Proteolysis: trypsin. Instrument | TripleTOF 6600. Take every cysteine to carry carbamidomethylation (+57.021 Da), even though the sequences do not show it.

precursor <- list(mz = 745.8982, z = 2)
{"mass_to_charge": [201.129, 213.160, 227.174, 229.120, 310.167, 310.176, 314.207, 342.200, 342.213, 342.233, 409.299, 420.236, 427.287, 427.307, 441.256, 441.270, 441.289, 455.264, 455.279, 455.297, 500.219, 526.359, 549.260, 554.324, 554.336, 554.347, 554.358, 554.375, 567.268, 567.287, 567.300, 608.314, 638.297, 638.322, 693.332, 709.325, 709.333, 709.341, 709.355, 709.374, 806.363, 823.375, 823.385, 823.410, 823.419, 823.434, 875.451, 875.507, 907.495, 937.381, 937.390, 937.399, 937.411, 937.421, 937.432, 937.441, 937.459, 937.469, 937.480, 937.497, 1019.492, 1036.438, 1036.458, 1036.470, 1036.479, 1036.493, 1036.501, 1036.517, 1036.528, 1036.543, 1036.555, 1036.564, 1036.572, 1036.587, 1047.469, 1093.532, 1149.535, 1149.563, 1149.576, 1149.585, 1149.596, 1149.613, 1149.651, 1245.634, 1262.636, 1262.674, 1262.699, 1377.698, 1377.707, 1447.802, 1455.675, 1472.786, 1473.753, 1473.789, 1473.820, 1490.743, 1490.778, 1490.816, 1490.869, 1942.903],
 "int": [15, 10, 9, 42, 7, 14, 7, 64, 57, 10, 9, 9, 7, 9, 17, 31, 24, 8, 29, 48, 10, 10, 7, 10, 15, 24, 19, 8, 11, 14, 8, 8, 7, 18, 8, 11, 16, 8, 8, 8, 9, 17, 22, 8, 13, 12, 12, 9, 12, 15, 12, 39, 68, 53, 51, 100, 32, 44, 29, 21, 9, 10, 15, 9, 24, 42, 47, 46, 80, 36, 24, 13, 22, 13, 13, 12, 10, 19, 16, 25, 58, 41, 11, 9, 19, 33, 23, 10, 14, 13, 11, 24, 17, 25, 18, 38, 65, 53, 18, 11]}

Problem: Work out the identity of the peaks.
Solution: 229.120 b2; 310.176 y2; 314.207 a3; 342.200 b3; 441.270 int. DILV; 455.279 b4; 526.359 a5; 549.260 y4-H2O; 554.358 b5; 567.268 y4; 638.322 y5; 709.355 y6; 806.363 y7-NH3; 823.385 y7; 907.495 b9-NH3; 937.441 y8; 1019.492 y9-NH3; 1036.501 y9; 1036.528 b10-NH3; 1149.585 y10; 1245.634 y11-NH3; 1262.674 y11; 1377.698 y12; 1490.778 precursor

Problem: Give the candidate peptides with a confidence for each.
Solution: IDILVNNAAEQYK
Certainty: confident

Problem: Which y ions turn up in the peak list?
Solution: y2, y4, y5, y6, y7, y8, y9, y10, y11 and y12.

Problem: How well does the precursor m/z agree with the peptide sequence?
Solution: The theoretical value, m/z 745.8961, yields a relative error of +2.8 ppm.